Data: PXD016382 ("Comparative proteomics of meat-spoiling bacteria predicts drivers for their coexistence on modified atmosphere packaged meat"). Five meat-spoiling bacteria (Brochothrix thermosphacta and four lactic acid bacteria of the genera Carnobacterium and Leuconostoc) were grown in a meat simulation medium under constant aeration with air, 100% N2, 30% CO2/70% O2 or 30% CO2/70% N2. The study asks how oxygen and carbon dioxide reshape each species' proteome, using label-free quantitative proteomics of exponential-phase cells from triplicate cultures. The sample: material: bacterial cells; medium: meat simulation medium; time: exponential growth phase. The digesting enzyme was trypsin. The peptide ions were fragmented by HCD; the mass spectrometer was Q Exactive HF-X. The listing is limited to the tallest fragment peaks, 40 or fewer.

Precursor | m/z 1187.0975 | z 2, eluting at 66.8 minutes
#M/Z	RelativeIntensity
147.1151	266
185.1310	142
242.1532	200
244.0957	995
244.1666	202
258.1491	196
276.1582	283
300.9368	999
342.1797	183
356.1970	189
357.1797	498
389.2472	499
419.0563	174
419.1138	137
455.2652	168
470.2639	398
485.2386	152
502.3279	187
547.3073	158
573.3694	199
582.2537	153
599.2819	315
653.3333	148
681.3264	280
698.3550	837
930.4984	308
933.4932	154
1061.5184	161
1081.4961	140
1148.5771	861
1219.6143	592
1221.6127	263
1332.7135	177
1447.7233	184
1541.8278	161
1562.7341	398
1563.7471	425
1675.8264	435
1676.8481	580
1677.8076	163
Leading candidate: DQLQNVIDDLASMNDQAIIEK
ID confidence: 0.99
Modifications: none
Calculated monoisotopic mass: 2372.1530 Da
Error: +11.6 ppm
Explained intensity: 72%
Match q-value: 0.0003
Organism: Leuconostoc gelidum
Order taken from the database: D1-Q2, N14-Q16
Explained peaks:
- 147.1151: y1
- 185.1310: internal LA
- 242.1532: internal QL
- 244.0957: b2
- 258.1491: y2-18
- 276.1582: y2
- 342.1797: internal QNV
- 356.1970: internal LQN
- 357.1797: b3
- 389.2472: y3
- 455.2652: internal LQNV
- 485.2386: b4
- 502.3279: y4
- 573.3694: y5
- 582.2537: b5-17
- 599.2819: b5
- 681.3264: b6-17
- 698.3550: b6
- 930.4984: y8
- 1061.5184: y9
- 1148.5771: y10
- 1219.6143: y11
- 1332.7135: y12
- 1447.7233: y13
- 1562.7341: y14
- 1563.7471: y14 13C
- 1675.8264: y15